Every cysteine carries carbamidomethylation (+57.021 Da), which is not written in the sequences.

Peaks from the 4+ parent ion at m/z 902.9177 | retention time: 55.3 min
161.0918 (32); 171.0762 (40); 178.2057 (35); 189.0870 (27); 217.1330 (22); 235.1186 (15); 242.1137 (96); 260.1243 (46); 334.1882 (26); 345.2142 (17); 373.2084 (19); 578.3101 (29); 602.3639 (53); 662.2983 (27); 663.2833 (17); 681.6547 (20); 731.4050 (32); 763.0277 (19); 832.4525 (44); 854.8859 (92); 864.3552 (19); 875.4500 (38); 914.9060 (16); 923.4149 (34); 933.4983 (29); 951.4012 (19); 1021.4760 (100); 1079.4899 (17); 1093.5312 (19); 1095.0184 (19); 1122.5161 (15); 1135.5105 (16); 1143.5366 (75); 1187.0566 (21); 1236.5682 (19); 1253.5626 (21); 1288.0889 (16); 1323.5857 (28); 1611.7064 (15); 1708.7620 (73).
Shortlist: {"TSALSAKSCESNSPFPVHPGTAECCTTEGLERK": "99%"}
Modified residues: only the fixed ones
Molecular formula: C148H238N44O55S3
Error: +2.1 ppm
Stretches of unproven order: T1-S2, S5-S11, P16-V17, G20-E23, G29-K33
Assignments: y18(2+) (1021.4760), b3-H2O (242.1137), y15(2+) (854.8859), y20(2+) (1143.5366), y15 (1708.7620), y5 (602.3639), b3 (260.1243), y7 (832.4525), b2-H2O (171.0762), y16(2+) (923.4149), a2 (161.0918), y6 (731.4050), y8 (933.4983), int. PFPVH (578.3101), b13 (1323.5857), b2 (189.0870), b13(2+) (662.2983), int. PVH (334.1882), y21(2+) (1187.0566), y10 (1253.5626), y9 (1093.5312), b4 (373.2084), y19(2+) (1095.0184), a4 (345.2142), y29(3+) (1079.4899), y16-NH3(2+) (914.9060), b11 (1122.5161), y14 (1611.7064), int. HP (235.1186)

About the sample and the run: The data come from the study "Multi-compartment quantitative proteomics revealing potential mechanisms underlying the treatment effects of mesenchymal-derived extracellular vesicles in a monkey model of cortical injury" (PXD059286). The biological source of the sample is Macaca mulatta. Sample details: material: depleted plasma; health: cortical injury of primary motor cortex; time: 14 days after injury (before second infusion). Protein digestion was performed with trypsin. Precursors were fragmented using HCD; instrument: Orbitrap Fusion Lumos.